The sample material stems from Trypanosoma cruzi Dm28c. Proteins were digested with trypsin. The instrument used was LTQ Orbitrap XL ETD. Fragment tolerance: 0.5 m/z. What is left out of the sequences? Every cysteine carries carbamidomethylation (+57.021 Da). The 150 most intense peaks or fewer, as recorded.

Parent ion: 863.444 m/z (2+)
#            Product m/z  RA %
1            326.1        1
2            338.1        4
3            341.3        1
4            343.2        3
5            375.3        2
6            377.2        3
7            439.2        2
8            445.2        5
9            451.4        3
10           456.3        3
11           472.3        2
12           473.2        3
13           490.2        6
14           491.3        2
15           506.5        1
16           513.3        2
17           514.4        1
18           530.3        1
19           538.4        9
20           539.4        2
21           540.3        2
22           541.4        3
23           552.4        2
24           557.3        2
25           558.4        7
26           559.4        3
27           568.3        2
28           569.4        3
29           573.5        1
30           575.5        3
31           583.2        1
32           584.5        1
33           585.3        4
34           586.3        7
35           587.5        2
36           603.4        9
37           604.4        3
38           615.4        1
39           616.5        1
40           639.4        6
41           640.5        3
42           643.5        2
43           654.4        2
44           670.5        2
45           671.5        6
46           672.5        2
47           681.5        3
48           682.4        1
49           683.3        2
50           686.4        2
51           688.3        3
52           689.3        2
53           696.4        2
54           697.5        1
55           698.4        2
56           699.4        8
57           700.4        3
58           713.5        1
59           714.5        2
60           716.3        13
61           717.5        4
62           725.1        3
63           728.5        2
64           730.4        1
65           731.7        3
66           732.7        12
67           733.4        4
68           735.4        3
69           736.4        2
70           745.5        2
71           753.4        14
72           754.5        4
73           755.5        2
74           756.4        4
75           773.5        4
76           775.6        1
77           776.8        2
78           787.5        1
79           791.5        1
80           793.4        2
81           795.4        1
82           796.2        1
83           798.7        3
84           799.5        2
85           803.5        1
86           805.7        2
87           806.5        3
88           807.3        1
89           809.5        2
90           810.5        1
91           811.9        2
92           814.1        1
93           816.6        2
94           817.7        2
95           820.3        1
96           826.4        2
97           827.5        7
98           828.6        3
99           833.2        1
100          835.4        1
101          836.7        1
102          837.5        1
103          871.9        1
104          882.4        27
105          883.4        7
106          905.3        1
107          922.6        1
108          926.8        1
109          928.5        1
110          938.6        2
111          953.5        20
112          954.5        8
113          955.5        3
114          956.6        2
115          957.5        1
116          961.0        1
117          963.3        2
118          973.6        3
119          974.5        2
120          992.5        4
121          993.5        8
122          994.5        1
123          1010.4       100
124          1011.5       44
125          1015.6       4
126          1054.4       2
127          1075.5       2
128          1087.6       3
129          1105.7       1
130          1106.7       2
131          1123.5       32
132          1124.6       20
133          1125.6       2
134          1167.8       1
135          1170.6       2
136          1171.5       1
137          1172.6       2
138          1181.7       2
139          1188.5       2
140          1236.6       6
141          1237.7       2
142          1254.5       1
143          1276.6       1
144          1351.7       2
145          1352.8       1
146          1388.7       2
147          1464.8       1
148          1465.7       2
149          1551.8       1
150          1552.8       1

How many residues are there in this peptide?
15 amino acid residues.

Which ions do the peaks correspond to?
338.1 y2, 451.4 y3, 538.4 y4, 639.4 y5, 753.4 y6, 882.4 y7, 953.5 y8, 1010.4 y9, 1123.5 y10, 1236.6 y11, 1465.7 y13, 733.4 y13++, 490.2 b4, 603.4 b5, 716.3 b6, 773.5 b7, 973.6 b9, 1087.6 b10, 1188.5 b11, 735.4 y6-H2O, 992.5 y9-H2O, 993.5 y9-NH3, 473.2 b4-NH3, 585.3 b5-H2O, 586.3 b5-NH3, 698.4 b6-H2O, 699.4 b6-NH3, 756.4 b7-NH3, 826.4 b8-H2O, 827.5 b8-NH3, 491.3 b4 isotope, 539.4 y4 isotope, 587.5 b5-NH3 isotope, 604.4 b5 isotope, 640.5 y5 isotope, 700.4 b6-NH3 isotope, 717.5 b6 isotope, 754.5 y6 isotope, 828.6 b8-NH3 isotope, 883.4 y7 isotope, 954.5 y8 isotope, 974.5 b9 isotope, 994.5 y9-NH3 isotope, 1011.5 y9 isotope, 1124.6 y10 isotope, 1237.7 y11 isotope

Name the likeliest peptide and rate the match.
LFNDLLGAENTSLYR, probability 99%

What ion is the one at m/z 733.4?
Assignment for m/z 733.4: y13++, i.e. the last 13 residues (NDLLGAENTSLYR), charge 2+.

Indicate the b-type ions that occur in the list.
b4, b5, b6, b7, b9, b10 and b11.